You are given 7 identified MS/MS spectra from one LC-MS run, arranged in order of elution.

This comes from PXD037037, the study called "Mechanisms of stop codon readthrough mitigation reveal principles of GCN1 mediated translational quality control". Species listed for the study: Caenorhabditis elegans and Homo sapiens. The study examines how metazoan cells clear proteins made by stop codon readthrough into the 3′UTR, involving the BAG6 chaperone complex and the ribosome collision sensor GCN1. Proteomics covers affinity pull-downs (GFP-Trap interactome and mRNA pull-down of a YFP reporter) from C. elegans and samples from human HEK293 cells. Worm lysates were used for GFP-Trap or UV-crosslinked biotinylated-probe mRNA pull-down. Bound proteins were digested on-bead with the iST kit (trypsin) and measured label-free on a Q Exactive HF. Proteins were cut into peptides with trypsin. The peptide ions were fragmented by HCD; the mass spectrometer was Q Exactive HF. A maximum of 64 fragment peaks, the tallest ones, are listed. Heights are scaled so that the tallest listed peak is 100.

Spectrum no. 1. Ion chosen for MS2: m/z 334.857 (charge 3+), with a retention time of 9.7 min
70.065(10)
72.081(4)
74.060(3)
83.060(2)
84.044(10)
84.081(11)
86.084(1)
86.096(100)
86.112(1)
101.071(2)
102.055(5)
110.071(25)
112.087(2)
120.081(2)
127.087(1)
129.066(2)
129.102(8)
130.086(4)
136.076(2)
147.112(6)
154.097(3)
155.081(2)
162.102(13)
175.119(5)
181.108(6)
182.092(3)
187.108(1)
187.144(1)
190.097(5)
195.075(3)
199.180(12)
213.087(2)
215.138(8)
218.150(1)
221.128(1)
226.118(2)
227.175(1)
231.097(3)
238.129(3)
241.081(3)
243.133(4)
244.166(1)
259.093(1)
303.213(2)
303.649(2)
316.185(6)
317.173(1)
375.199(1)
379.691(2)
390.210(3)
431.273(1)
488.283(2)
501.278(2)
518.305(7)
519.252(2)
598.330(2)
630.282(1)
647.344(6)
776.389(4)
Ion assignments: 147.112 y1, 74.060 y1++, 303.213 y2, 431.273 y3, 518.305 y4, 647.344 y5, 776.389 y6, 227.175 b2, 129.102 y1-H2O, 130.086 y1-NH3, 501.278 y4-NH3, 379.691 y6-H2O++, 199.180 a2, 215.138 int(IE-CO), 231.097 int(EE-CO), 241.081 int(EE-H2O), 243.133 int(IE), 259.093 int(EE), 84.044 immonium E-H2O, 84.081 immonium K-NH3, 86.096 immonium L/I, 101.071 immonium Q, 102.055 immonium E, 112.087 immonium R-NH3
Call: LIEESQRK
P(correct): 99%
Formula: C42H75N13O15
Taxon: Homo sapiens
Observed mass: 1001.549 Da

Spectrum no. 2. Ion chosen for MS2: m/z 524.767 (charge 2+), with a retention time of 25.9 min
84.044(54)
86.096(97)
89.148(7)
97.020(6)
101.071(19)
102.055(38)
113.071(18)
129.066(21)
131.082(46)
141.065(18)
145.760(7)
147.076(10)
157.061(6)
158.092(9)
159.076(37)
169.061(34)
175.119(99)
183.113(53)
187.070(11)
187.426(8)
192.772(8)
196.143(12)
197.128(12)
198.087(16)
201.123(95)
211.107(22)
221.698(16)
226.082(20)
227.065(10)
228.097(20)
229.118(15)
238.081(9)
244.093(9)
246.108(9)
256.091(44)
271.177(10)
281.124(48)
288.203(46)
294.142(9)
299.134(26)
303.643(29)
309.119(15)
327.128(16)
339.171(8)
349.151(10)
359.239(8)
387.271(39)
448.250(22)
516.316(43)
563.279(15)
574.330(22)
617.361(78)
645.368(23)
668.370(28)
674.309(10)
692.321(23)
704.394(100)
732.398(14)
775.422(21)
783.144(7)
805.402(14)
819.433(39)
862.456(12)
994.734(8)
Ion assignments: 175.119 y1, 288.203 y2, 387.271 y3, 516.316 y4, 617.361 y5, 704.394 y6, 862.456 y8, 187.070 b2, 158.092 y1-NH3, 271.177 y2-NH3, 169.061 b2-H2O, 256.091 b3-H2O, 327.128 b4-H2O, 102.055 a1, 159.076 a2, 246.108 a3, 84.044 immonium E-H2O, 86.096 immonium L/I
Call: EGSASTEVLR
P(correct): 99%
Formula: C42H73N13O18
Taxon: Homo sapiens
Observed mass: 1047.519 Da
Apparently also in the isolation window: EVSSATNALR/2 at m/z 524.28, with 229.118 b2, 359.239 y3, 574.330 y5, 645.368 y6, 732.398 y7, 819.433 y8

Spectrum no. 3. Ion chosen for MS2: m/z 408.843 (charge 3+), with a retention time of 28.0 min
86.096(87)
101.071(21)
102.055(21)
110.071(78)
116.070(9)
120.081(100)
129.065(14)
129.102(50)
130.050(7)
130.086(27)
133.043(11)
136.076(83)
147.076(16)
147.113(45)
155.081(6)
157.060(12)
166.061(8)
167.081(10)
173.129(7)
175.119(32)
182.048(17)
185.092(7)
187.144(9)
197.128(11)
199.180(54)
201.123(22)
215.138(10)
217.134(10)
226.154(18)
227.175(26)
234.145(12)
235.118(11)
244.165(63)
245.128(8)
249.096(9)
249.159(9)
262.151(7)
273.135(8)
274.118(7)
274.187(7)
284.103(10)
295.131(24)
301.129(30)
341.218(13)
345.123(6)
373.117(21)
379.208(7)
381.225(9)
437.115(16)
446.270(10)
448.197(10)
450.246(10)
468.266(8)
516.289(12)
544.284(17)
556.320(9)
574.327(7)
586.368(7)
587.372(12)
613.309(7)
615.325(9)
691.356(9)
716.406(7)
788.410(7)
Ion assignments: 147.113 y1, 244.165 y2, 381.225 y3, 544.284 y4, 691.356 y5, 788.410 y6, 437.115 b3, 129.102 y1-H2O, 130.086 y1-NH3, 226.154 y2-H2O, 373.117 b3-CH4SO, 448.197 int(FYH), 102.055 immonium E, 110.071 immonium H, 120.081 immonium F, 133.043 immonium C(cam), 136.076 immonium Y
Call: M(ox)EC(cam)PFYHPK
P(correct): 99%
Formula: C55H77N13O15S2
Taxon: Homo sapiens
Observed mass: 1223.507 Da

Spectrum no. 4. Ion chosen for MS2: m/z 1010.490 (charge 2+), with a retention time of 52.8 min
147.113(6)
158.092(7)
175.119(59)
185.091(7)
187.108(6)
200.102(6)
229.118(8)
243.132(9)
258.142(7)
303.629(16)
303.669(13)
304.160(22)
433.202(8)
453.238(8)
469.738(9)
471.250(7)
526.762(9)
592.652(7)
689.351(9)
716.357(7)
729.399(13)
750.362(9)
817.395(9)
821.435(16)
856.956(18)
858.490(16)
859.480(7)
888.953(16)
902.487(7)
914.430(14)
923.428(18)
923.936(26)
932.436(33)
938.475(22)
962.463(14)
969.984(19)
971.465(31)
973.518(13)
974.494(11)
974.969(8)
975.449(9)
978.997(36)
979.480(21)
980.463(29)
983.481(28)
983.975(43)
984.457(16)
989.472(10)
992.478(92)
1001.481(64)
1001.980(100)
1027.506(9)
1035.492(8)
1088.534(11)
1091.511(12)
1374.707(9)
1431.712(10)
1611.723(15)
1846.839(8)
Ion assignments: 175.119 y1, 304.160 y2, 433.202 y3, 858.490 y6, 973.518 y7, 1088.534 y8, 243.132 b2, 471.250 b4, 689.351 b6, 817.395 b7, 932.436 b8, 923.428 b15++, 158.092 y1-NH3, 453.238 b4-H2O, 914.430 b8-H2O, 1001.481 prec-H2O++, 1001.980 prec-NH3++, 923.936 b15++ 13C
Call: ELVEFAQDDDRLREER
P(correct): 99%
Formula: C84H134N26O32
Taxon: Homo sapiens
Observed mass: 2018.965 Da

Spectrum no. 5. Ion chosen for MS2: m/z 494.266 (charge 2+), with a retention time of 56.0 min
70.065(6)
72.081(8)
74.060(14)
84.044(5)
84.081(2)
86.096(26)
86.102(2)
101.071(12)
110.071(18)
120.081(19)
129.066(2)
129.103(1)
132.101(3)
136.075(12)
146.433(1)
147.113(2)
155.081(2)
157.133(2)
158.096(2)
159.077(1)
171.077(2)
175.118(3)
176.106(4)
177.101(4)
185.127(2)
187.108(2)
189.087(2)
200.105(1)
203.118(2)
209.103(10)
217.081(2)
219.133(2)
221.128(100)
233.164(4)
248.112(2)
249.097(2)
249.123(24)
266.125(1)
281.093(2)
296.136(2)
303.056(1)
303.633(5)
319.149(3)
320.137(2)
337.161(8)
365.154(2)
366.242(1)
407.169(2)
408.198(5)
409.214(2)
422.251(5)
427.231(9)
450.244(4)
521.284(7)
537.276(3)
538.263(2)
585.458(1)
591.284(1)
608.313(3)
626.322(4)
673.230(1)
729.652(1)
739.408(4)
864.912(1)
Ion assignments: 132.101 y1, 219.133 y2, 427.231 y4, 626.322 y6, 739.408 y7, 249.123 b2, 409.214 y4-H2O, 537.276 y5-H2O, 538.263 y5-NH3, 608.313 y6-H2O, 74.060 a1, 221.128 a2, 157.133 int(LA-CO), 159.077 int(AS), 185.127 int(LA), 209.103 int(HA), 266.125 int(QH), 296.136 int(HAS), 337.161 int(AQH), 408.198 int(AQHA), 450.244 int(LAQH), 84.044 immonium Q-NH3, 86.096 immonium L/I, 101.071 immonium Q, 110.071 immonium H, 120.081 immonium F
Call: TFLAQHASL
P(correct): 99%
Formula: C45H70N12O13
Taxon: Homo sapiens
Observed mass: 986.517 Da

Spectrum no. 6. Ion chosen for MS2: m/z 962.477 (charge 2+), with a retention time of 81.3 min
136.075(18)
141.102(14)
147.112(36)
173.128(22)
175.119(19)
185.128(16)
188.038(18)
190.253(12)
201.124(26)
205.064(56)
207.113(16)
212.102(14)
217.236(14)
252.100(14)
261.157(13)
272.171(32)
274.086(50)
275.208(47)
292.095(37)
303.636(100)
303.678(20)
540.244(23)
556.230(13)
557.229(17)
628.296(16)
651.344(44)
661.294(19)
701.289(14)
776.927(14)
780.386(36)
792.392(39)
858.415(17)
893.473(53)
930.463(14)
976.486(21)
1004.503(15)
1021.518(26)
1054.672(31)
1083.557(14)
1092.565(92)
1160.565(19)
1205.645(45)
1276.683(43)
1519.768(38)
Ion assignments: 147.112 y1, 275.208 y2, 651.344 y5, 780.386 y6, 893.473 y7, 1021.518 y8, 1092.565 y9, 1205.645 y10, 1276.683 y11, 1519.768 y13, 205.064 b2, 292.095 b3, 1004.503 y8-NH3, 274.086 b3-H2O, 701.289 b7-H2O, 173.128 int(SI-CO), 185.128 int(AL), 201.124 int(SI)
Call: GM(ox)SIDQALAQLEFNDKK
P(correct): 99%
Formula: C82H134N22O29S
Taxon: Homo sapiens
Observed mass: 1922.939 Da

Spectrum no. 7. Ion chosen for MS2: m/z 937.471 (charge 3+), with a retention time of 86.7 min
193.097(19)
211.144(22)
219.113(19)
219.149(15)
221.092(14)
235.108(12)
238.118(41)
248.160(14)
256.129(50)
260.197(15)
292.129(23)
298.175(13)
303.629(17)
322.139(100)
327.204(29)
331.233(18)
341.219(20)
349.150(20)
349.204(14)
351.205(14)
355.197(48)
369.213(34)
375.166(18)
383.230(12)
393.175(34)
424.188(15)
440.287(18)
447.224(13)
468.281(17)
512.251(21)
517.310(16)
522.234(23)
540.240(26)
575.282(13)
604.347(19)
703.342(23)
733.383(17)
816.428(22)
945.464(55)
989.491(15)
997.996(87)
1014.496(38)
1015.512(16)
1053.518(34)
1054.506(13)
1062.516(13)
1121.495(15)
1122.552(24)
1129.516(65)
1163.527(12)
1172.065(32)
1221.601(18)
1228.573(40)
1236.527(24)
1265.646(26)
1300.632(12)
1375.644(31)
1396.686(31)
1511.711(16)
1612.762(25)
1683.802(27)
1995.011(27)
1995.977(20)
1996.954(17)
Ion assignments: 248.160 y2, 349.204 y3, 1265.646 y11, 1396.686 y12, 1511.711 y13, 1612.762 y14, 1683.802 y15, 997.996 y18++, 1172.065 y21++, 1221.601 y22++, 1300.632 y24++, 211.144 b2, 298.175 b3, 369.213 b4, 468.281 b5, 816.428 b8, 989.491 y18-NH3++, 1053.518 y19-NH3++, 351.205 b4-H2O, 341.219 a4, 440.287 a5, 238.118 int(PSA-H2O), 256.129 int(PSA), 349.150 int(GYQ), 355.197 int(PSAV), 383.230 int(PTLA), 575.282 int(PSAVGY)
Call: IPSAVGYQPTLATDMGTMQERITTTK
P(correct): 90%
Formula: C120H200N32O41S2
Taxon: Homo sapiens
Observed mass: 2809.391 Da